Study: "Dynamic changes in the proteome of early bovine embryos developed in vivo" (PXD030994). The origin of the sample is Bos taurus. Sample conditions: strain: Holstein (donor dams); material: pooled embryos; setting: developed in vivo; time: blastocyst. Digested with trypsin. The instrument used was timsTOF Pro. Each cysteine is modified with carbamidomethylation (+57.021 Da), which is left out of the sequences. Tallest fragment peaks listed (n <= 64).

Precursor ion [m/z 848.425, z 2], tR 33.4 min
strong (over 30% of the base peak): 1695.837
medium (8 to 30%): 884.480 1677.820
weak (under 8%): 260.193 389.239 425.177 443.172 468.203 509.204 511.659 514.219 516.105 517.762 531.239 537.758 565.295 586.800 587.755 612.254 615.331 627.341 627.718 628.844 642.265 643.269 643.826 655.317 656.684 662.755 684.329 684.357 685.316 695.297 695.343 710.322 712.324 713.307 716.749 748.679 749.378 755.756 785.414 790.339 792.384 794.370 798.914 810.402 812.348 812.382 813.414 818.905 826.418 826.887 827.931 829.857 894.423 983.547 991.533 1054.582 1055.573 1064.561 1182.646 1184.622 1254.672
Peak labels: 260.193 [y_2], 389.239 [y_3], 684.357 [y_6], 785.414 [y_7], 884.480 [y_8], 983.547 [y_9], 1054.582 [y_10], 1182.646 [y_11], 627.341 [y_12++], 749.378 [y_14++], 443.172 [b_4], 514.219 [b_5], 642.265 [b_6], 713.307 [b_7], 812.382 [b_8], 695.297 [b_7-H2O], 794.370 [b_8-H2O], 894.423 [b_9-NH3], 710.322 [b_14-NH3++], 685.316 [a_7], 1695.837 [prec], 425.177 [internal AHSE]
Match: TPEDAQAVVTAHSEIK
Est. probability: 0.99
Next best: n/a
Calculated mass: 1694.8475 Da; Backbone bonds with an ion: 10 of 15; Protein match: La-related protein 7 (LARP7, A0A3Q1LP50); Location: 495-510; Observed mass: 1694.835 Da